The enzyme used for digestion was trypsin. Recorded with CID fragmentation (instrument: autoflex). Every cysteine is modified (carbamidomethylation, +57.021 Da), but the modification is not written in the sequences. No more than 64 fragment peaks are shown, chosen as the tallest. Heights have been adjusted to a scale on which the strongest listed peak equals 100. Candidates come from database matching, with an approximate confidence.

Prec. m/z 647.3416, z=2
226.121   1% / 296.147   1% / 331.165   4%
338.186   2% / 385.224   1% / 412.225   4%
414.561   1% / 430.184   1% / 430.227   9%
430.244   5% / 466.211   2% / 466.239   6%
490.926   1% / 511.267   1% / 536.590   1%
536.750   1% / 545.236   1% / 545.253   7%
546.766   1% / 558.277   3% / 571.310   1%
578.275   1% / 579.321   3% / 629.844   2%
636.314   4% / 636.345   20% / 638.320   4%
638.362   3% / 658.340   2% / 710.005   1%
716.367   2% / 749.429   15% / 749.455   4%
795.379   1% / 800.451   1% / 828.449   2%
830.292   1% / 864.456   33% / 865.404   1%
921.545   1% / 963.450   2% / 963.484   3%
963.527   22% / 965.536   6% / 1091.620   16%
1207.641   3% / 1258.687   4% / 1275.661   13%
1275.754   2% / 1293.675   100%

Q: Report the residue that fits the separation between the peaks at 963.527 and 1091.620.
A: The peaks are 128.093 apart, matching lysine (K) with residue mass 128.095.

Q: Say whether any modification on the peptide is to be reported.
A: None.

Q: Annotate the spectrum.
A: 338.19: y2, 466.24: y4, 579.32: y5, 636.35: y6, 749.43: y7, 864.46: y8, 963.53: y9, 1091.62: y10, 331.17: b3, 430.23: b4, 545.25: b5, 658.34: b6, 828.45: b8, 412.23: b4-H2O, 800.45: a8, 1293.68: p

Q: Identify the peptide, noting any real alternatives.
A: SDKVDLGIGAYR
Confidence in the match: confident

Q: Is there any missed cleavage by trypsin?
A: Missed after K3; count 1.

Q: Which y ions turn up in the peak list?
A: y2, y4, y5, y6, y7, y8, y9 and y10.

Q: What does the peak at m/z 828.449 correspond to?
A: The ion b8 gives the peak at m/z 828.449; it corresponds to the first 8 residues (SDKVDLGI), charge 1+.

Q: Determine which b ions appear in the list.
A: b3, b4, b5, b6 and b8.